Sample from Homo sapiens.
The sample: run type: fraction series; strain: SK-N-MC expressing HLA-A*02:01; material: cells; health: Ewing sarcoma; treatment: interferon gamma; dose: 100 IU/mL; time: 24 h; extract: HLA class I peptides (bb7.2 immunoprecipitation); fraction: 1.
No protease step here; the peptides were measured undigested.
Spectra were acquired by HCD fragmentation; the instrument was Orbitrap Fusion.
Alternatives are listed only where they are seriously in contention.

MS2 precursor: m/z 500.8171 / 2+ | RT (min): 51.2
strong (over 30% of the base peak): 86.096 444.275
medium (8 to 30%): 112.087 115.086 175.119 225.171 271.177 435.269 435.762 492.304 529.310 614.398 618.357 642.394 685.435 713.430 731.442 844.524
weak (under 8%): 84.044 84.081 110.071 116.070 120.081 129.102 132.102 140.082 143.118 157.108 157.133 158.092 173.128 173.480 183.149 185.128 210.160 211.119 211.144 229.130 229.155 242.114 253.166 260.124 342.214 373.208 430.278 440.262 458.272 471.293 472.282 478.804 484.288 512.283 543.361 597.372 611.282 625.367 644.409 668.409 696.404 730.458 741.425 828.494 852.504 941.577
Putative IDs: none found
Neutral mass: 999.620 Da